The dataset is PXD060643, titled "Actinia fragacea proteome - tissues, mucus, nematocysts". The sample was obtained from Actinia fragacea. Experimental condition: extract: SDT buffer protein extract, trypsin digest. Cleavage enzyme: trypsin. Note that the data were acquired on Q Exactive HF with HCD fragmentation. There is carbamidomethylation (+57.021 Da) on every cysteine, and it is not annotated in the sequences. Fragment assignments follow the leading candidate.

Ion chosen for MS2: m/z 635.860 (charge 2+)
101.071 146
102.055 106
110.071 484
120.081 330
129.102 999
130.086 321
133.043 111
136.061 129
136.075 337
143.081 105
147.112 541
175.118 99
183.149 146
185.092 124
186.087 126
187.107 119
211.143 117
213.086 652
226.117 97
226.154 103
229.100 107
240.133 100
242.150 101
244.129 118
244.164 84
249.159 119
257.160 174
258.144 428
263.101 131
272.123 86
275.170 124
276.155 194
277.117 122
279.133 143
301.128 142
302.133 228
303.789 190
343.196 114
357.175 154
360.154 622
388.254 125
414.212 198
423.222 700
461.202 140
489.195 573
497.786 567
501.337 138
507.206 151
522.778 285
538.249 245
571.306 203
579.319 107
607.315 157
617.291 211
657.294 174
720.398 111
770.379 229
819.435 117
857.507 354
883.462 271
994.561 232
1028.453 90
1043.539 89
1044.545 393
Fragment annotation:
101.071 → immonium Q
102.055 → immonium E
110.071 → immonium H
129.102 → y1-H2O
130.086 → y1-NH3
136.075 → immonium Y
147.112 → y1
249.159 → a2
257.160 → y2-H2O
258.144 → y2-NH3
275.170 → y2
357.175 → internal NEI
388.254 → y3
414.212 → b3
497.786 → y8²⁺
501.337 → y4
579.319 → y9²⁺
657.294 → b5
770.379 → b6
857.507 → y7
883.462 → b7
994.561 → y8
First choice: IYHNEILIQK - confident, 99%
Elemental formula: C59H95N15O16; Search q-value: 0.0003; Termini: one end was not made by the enzyme; Order not fixed by the main ion series: N4-E5